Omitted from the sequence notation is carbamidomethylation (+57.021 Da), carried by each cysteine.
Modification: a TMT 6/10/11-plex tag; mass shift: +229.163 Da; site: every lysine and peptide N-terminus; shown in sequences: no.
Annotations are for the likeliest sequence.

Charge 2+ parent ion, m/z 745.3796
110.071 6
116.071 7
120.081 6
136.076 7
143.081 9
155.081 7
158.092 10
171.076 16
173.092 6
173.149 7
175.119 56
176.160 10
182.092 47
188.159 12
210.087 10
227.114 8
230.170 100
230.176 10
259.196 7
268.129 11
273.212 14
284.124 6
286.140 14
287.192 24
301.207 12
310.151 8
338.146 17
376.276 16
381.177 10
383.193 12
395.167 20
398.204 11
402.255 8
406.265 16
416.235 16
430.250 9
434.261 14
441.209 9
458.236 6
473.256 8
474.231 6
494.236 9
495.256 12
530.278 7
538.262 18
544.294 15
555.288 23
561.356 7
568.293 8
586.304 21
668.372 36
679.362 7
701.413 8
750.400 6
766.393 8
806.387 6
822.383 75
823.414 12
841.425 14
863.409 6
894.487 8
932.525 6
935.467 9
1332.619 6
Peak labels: 175.119 is y1; 458.236 is y4; 555.288 is y5; 668.372 is y6; 301.207 is b1; 430.250 is b2; 544.294 is b3; 822.383 is b5; 935.467 is b6; 158.092 is y1-NH3; 441.209 is y4-NH3; 538.262 is y5-NH3; 273.212 is a1; 402.255 is a2; 284.124 is int. PAD; 381.177 is int. PPAD; 136.076 is Imm-Y; 230.170 is cleaved tag
Best candidate: AENYDIPPADR - 99%
PTMs: only the fixed ones
Calculated mass: 1488.7412 Da
Precursor error: +2.3 ppm
Explained intensity: 45%
Protein's organism: Sus scrofa
Stretches of unproven order: Y4-D5, P8-D10

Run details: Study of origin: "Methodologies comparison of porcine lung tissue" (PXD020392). The sample under study is from Sus scrofa domesticus. Conditions of this sample: material: lung tissue; tmt mix: control and hydrogen sulfide inhalation lung samples; fraction: fraction 4. Proteins were subjected to digestion with trypsin. Instrument: Orbitrap Fusion Lumos, HCD.